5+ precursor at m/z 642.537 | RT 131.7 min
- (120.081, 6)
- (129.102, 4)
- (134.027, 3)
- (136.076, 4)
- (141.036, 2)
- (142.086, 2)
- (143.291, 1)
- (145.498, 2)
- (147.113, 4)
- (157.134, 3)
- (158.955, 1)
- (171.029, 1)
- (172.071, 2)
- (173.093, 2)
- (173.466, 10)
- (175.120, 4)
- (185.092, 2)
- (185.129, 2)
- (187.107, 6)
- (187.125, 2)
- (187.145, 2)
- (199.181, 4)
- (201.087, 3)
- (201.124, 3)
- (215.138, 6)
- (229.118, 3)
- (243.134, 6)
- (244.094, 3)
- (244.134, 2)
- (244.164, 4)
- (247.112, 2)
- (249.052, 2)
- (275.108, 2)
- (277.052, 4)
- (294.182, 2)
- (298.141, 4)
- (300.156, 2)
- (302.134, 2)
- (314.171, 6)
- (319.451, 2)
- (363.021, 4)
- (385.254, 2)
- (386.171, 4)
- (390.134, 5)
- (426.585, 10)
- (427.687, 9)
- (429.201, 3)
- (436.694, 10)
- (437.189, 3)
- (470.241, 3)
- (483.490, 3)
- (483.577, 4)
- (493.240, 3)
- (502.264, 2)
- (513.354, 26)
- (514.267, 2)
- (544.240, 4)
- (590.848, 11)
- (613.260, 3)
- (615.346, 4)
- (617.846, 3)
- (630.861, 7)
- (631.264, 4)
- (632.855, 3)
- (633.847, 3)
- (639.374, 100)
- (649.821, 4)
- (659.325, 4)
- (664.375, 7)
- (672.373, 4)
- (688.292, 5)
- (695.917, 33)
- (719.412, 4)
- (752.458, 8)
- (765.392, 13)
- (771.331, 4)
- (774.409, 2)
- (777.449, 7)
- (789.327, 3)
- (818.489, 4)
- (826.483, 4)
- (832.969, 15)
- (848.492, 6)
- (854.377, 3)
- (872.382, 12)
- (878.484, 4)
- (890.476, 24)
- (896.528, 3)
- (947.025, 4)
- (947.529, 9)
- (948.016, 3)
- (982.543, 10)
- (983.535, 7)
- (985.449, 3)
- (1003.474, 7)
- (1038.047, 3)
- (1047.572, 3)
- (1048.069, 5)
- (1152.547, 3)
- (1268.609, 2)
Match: K[Carboxymethyl]DGNASGTTLLEALDC[Carboxymethyl]ILPPTRPTDKPLR (70%)
Labelled peaks:
y11++ 639.374
y12++ 695.917
y4+ 513.354
y15++ 890.476
y14++ 832.969
b9-H2O+ 872.382
y10++ 590.848
y11+++ 426.585
y17++ 982.543
b9-H2O++ 436.694
y16++ isotope 947.529
y13++ 752.458
y11-NH3++ 630.861
b10+ 1003.474
LE internal 243.134
TL internal 215.138
LEA internal 314.171
b7+ 688.292
LDC[Carboxymethyl] internal 390.134
y16++ 947.025
b13-H2O++ 649.821
b5+ 544.240
DC[Carboxymethyl] internal 277.052
b6+ 631.264
b8-H2O++ 386.171
b8-H2O+ 771.331
y7+ 826.483
y1+ 175.120
RPTD internal 470.241
AL-CO internal 157.134
LD internal 229.118
b9-NH3++ 437.189
b6-H2O+ 613.260
b10-H2O++ 493.240
LD-CO internal 201.124
EALD internal 429.201
y18-H2O++ 1038.047
EA internal 201.087
y3+ 385.254
TL-CO internal 187.145
C[Carboxymethyl]I internal 275.108
C[Carboxymethyl]I-CO internal 247.112
b2+ 302.134
ALD internal 300.156
GN internal 172.071
AL internal 185.129
EA-CO internal 173.093

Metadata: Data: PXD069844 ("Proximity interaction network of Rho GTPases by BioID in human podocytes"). Organism: Homo sapiens. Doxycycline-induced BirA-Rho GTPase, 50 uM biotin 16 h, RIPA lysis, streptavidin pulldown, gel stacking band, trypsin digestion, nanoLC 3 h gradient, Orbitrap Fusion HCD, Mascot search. Experimental condition: material: immortalized podocytes, streptavidin pulldown; treatment: BioID bait Rac1; genotype: nucleotide-free mutant. Digestion protease: trypsin. Instrument: Orbitrap Fusion.